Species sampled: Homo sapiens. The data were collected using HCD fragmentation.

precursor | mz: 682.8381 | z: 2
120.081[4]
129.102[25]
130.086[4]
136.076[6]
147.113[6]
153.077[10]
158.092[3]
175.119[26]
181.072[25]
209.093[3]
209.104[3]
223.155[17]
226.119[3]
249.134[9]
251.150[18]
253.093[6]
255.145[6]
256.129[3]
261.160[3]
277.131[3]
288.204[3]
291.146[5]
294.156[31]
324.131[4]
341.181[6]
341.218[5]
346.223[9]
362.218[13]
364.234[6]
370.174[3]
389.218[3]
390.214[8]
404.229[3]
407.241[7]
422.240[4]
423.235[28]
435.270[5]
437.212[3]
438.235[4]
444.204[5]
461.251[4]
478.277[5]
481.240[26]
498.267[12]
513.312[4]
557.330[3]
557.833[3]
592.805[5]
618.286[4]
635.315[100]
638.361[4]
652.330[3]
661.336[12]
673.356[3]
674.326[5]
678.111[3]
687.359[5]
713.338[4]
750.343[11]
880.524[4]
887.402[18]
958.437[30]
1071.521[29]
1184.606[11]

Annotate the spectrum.
175.119 y1, 423.235 y3, 635.315 y5, 750.343 y6, 887.402 y7, 444.204 y7++, 958.437 y8, 1071.521 y9, 1184.606 y10, 592.805 y10++, 181.072 b1, 294.156 b2, 407.241 b3, 478.277 b4, 158.092 y1-NH3, 618.286 y5-NH3, 153.077 a1, 674.326 parent-NH3++, 209.104 int(AH), 253.093 int(HD), 324.131 int(AHD), 435.270 int(LLAH), 437.212 int(LAHD), 120.081 immonium F

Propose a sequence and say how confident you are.
  [+43.0058]-HLLAHDPDFTR (near certain)